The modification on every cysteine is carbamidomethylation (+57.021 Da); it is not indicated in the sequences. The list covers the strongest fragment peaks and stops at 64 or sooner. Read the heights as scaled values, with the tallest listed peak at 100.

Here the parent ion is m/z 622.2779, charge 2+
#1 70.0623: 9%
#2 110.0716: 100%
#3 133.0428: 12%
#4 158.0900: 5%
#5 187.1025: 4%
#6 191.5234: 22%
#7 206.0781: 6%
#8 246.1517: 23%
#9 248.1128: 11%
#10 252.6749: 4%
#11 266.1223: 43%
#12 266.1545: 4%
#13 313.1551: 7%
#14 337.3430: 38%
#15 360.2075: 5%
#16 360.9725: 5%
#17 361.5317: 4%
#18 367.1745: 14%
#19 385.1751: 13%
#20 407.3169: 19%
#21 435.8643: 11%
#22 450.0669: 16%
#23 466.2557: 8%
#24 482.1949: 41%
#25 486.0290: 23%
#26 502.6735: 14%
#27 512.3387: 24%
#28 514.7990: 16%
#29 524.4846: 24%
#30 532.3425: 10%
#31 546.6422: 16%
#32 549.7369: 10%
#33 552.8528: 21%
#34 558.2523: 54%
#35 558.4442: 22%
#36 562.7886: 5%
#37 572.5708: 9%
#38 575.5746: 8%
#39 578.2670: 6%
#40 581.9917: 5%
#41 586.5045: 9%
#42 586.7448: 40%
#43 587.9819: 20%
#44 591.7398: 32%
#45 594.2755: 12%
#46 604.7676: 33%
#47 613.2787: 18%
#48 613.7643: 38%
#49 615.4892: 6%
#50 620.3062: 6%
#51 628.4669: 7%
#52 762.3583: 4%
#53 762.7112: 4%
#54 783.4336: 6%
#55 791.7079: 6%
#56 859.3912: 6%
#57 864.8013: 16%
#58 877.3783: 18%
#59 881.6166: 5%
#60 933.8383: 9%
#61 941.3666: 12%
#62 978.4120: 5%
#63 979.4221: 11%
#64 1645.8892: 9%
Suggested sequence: AGHTDELCNAR
Posterior probability: 0.99
Calculated mass: 1242.5411 Da
Precursor error: +0.1 ppm
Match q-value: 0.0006
Protein match: acetyl-CoA C-acyltransferase (L484_017921, W9RJR4)
Position in protein: 441-451
Order not fixed by the main ion series: E6-N9, A10-R11
Peak labels: 110.0716 -> H immonium, 133.0428 -> C(cam) immonium, 158.0900 -> y1-NH3, 246.1517 -> y2, 248.1128 -> b3-H2O, 266.1223 -> b3, 367.1745 -> b4, 482.1949 -> b5, 549.7369 -> y9-NH3++, 558.2523 -> y9++, 586.7448 -> y10++, 613.2787 -> precursor-H2O++, 613.7643 -> precursor-NH3++, 762.3583 -> y6, 877.3783 -> y7, 978.4120 -> y8

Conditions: Material from Morus alba was analysed. The peptides come from proteins digested with trypsin. Precursors were fragmented using CID; instrument: 6550 iFunnel Q-TOF LC/MS.